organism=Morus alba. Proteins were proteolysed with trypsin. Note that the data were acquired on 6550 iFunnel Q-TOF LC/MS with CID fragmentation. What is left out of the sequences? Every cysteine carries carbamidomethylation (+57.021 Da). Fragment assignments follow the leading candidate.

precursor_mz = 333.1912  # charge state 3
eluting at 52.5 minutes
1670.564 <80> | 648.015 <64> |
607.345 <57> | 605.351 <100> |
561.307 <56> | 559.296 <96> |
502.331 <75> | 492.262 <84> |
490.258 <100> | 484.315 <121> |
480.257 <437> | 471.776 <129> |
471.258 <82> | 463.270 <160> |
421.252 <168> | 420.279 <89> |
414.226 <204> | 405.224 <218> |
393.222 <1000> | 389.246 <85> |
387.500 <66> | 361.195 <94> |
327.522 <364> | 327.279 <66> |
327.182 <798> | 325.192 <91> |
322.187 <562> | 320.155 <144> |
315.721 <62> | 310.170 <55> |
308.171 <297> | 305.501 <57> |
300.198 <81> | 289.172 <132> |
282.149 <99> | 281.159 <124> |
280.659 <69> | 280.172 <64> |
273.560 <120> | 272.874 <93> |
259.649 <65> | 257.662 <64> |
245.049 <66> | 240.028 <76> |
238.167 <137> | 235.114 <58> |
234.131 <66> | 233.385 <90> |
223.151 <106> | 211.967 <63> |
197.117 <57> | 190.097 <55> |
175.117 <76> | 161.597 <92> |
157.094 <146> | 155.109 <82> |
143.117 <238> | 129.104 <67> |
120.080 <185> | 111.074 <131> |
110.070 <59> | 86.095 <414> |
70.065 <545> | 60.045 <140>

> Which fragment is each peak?
| m/z | ion |
|---|---|
| 60.045 | Imm-S |
| 70.065 | Imm-P |
| 86.095 | Imm-L/I |
| 110.070 | Imm-H |
| 120.080 | Imm-F |
| 143.117 | a2 |
| 161.597 | y2^2+ |
| 175.117 | y1 |
| 197.117 | y3^2+ |
| 280.172 | a3 |
| 308.171 | b3 |
| 322.187 | y2 |
| 327.182 | prec-H2O^3+ |
| 393.222 | y3 |
| 405.224 | y7-H2O^2+ |
| 414.226 | y7^2+ |
| 421.252 | b4 |
| 480.257 | y4 |
| 559.296 | y5-H2O |
| 605.351 | b6 |

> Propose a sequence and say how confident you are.
GIHIPSAFR (0.99)

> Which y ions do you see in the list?
y1, y2, y3, y4 and y7.

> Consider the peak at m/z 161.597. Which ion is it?
Ion y2^2+ is the peak at m/z 161.597: the last 2 residues (FR), charge 2+.